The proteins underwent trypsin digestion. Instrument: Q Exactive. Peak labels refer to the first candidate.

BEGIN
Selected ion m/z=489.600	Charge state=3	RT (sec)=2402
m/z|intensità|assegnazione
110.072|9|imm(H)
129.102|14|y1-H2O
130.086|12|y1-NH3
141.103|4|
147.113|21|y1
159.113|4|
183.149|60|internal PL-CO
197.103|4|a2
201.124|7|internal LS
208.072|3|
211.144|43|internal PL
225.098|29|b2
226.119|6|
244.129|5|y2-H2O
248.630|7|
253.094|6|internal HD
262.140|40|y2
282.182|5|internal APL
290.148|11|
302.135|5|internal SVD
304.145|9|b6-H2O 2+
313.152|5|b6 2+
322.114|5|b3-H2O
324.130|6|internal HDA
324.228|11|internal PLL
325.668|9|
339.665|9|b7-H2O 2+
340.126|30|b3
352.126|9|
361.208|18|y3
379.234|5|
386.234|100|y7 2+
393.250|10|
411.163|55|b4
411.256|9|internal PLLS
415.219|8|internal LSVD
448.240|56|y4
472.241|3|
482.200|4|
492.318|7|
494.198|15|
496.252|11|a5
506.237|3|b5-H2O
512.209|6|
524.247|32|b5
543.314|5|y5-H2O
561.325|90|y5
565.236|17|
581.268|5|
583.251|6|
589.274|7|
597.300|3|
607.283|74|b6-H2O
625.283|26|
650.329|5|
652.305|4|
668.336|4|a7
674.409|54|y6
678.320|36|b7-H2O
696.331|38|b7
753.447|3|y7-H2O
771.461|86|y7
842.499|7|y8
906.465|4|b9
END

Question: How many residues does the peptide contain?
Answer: Residue count: 14.

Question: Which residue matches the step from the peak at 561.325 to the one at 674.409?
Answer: A residue mass of 113.084, that of leucine or isoleucine (L/I), matches the observed gap of 113.084.

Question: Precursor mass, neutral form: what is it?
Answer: 1465.778 Da, calculated as (m/z − 1.00728) × 3.

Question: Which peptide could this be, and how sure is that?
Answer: {"SHDALTAPLLSVDK": 0.99}

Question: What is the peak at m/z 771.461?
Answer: m/z 771.461 represents y7, namely the last 7 residues (PLLSVDK), charge 1+.

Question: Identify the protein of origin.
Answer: Large ribosomal subunit protein bL32 (rpmF, Q7N382), residues 18 to 31.

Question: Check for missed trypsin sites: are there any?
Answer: None present.